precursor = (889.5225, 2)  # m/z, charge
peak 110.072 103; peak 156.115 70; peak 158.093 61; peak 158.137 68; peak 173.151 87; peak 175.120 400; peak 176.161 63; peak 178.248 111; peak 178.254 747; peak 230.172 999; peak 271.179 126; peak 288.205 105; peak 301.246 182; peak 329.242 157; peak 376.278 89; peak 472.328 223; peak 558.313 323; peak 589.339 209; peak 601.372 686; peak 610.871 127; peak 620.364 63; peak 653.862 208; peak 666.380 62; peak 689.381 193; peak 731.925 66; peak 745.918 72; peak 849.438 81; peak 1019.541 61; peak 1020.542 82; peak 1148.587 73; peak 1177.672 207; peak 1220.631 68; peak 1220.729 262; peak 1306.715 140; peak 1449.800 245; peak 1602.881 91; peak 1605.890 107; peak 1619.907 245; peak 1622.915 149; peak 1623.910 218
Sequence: (tmt)-VGGDK(tmt)FDEAIIR (firm)
Mods: a TMT 6/10/11-plex tag on the N-terminus and a TMT 6/10/11-plex tag on K5
Elemental formula: C74[13C]8H134N18[15N]2O23
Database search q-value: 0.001
Source protein: Cell shape-determining protein MreB (mreB, B8FZ06)
Residues: 178-189
Taxon: Desulfitobacterium hafniense
Neutral mass: 1777.030 Da
Residues the ladder does not order: G2-D4, K5-D7
Labelled peaks: 158.093 is y1-NH3, 175.120 is y1, 230.172 is tag ion, 271.179 is y2-NH3, 288.205 is y2, 301.246 is a1, 329.242 is b1, 472.328 is y4, 558.313 is b4, 589.339 is b7 2+, 601.372 is y5, 610.871 is y8 2+, 620.364 is DK(tmt)F internal, 653.862 is b8 2+, 689.381 is b9 2+, 745.918 is b10 2+, 1177.672 is b7, 1220.729 is y8, 1306.715 is b8, 1449.800 is y11

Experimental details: This one is from Desulfitobacterium hafniense DCB-2. Recorded for this sample: strain: DCB-2; material: cells; extract: OFF-Gel peptide fraction; fraction: 02. Enzymatic digestion was performed using trypsin. Spectra were acquired by HCD fragmentation; the instrument was Orbitrap Fusion Lumos.